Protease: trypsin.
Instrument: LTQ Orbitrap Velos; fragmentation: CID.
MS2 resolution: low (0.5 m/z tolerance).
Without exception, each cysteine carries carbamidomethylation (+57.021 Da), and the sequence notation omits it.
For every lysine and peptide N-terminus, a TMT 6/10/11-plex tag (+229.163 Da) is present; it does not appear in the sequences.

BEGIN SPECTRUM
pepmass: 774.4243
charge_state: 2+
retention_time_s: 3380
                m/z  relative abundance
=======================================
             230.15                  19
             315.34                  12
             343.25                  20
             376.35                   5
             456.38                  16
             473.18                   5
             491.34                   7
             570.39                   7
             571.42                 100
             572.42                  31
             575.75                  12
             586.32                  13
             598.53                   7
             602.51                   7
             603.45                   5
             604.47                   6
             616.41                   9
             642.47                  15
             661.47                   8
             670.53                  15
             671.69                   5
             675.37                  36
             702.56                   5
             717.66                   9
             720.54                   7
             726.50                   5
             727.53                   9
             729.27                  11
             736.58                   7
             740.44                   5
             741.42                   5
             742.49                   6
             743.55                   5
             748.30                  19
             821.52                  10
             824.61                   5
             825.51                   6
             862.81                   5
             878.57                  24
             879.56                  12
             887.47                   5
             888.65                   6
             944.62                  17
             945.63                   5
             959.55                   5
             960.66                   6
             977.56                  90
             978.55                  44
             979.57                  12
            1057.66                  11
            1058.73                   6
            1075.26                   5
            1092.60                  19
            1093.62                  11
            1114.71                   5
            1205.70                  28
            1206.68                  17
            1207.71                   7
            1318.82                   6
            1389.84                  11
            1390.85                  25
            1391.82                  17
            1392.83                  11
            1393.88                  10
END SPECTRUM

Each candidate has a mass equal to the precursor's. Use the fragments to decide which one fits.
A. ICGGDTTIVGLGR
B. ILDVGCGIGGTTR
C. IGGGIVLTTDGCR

The answer is B. Matched fragment ions of the b and y series: 3 for A, 18 for B and 4 for C.

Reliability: very strong, 99%
Interpreted peaks:
* 491.34 = y(5)
* 604.47 = y(6)
* 661.47 = y(7)
* 821.52 = y(8)
* 878.57 = y(9)
* 977.56 = y(10)
* 1092.60 = y(11)
* 1205.70 = y(12)
* 343.25 = b(1)
* 456.38 = b(2)
* 571.42 = b(3)
* 670.53 = b(4)
* 727.53 = b(5)
* 887.47 = b(6)
* 944.62 = b(7)
* 1057.66 = b(8)
* 1114.71 = b(9)
* 586.32 = y(6)-H2O
* 959.55 = y(10)-H2O
* 960.66 = y(10)-NH3
* 315.34 = a(1)
* 642.47 = a(4)
* 572.42 = b(3)+i
* 671.69 = b(4)+i
* 879.56 = y(9)+i
* 945.63 = b(7)+i
* 978.55 = y(10)+i
* 1058.73 = b(8)+i
* 1093.62 = y(11)+i
* 1206.68 = y(12)+i